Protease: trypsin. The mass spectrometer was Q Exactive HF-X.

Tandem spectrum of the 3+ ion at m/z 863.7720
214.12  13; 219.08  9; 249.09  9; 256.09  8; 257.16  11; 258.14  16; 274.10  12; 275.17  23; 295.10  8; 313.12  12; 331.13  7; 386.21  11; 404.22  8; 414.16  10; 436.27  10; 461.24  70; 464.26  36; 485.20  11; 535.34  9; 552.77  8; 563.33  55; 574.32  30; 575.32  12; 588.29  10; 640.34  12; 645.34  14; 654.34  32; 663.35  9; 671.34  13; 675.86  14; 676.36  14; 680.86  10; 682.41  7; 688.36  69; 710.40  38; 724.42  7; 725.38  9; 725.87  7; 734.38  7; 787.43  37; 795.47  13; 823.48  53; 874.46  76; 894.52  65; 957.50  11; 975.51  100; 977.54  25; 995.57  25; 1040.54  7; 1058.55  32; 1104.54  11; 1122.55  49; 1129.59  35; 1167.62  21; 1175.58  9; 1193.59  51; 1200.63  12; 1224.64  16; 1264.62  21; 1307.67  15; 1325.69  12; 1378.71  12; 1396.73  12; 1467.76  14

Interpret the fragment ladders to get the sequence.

The precursor's neutral mass is 2588.294 Da, given m/z 863.7720 and charge 3+.

Series: y; read from: C-terminus; start: water plus a proton (19.018):
y2 275.17: +256.15 = a gap that fits K + Q (order open)
y3 404.22: +129.05 = E
y4 461.24: +57.02 = G
y5 574.32: +113.08 = L/I
y6 688.36: +114.04 = N
y7 787.43: +99.07 = V
y8 874.46: +87.03 = S
y9 975.51: +101.05 = T
y10 1122.55: +147.04 = M(+15.99)
y11 1193.59: +71.04 = A
y12 1264.62: +71.03 = A
From the last y ion to the intact peptide (MH+): 1324.68 = unidentified residues

From a start of one proton (1.007), the b ions read from the N-terminal end:
b2 214.12: +213.11 = a gap that fits G + R, or N + V (order open)
b4 464.26: +250.14 = a gap that fits H + L/I (order open)
b5 563.33: +99.07 = V
b6 710.40: +147.07 = F
b7 823.48: +113.08 = L/I
b8 894.52: +71.04 = A
b9 995.57: +101.05 = T
b11 1167.62: +172.05 = a gap that fits D + G (order open)
b12 1224.64: +57.02 = G
b13 1325.69: +101.05 = T
b14 1396.73: +71.04 = A
b15 1467.76: +71.03 = A

Combined: <213.11><250.14>VFLAT<172.05>GTAAM(ox)TSVNLGE<256.15>. These steps give only the mass of each gap. Each L may be isoleucine.

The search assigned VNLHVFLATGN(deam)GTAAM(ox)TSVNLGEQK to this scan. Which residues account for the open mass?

- VN: calculated 213.111, observed 213.11
- LH: calculated 250.143, observed 250.14
- GN(deam): calculated 172.048, observed 172.05
- QK: calculated 256.154, observed 256.15
The whole peptide comes to 2588.290 Da, against 2588.294 measured.

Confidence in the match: 0.98
Fragment matches:
m/z 214.12: b2
m/z 219.08: AM(ox) internal
m/z 249.09: M(ox)T internal
m/z 256.09: TGN(deam)-H2O internal
m/z 257.16: y2-H2O
m/z 258.14: y2-NH3
m/z 274.10: TGN(deam) internal
m/z 275.17: y2
m/z 331.13: TGN(deam)G internal
m/z 386.21: y3-H2O
m/z 404.22: y3
m/z 436.27: a4
m/z 461.24: y4
m/z 464.26: b4
m/z 535.34: a5
m/z 552.77: y10-H2O++
m/z 563.33: b5
m/z 574.32: y5
m/z 588.29: y11-H2O++
m/z 654.34: b13-H2O++
m/z 663.35: b13++
m/z 671.34: y6-NH3
m/z 688.36: y6
m/z 710.40: b6
m/z 725.38: b15-H2O++
m/z 725.87: b15-NH3++
m/z 734.38: b15++
m/z 787.43: y7
m/z 823.48: b7
m/z 874.46: y8
m/z 894.52: b8
m/z 957.50: y9-H2O
m/z 975.51: y9
m/z 995.57: b9
m/z 1058.55: y10-CH4SO
m/z 1104.54: y10-H2O
m/z 1122.55: y10
m/z 1129.59: y11-CH4SO
m/z 1167.62: b11
m/z 1175.58: y11-H2O
m/z 1193.59: y11
m/z 1200.63: y12-CH4SO
m/z 1224.64: b12
m/z 1264.62: y12
m/z 1307.67: b13-H2O
m/z 1325.69: b13
m/z 1378.71: b14-H2O
m/z 1396.73: b14
m/z 1467.76: b15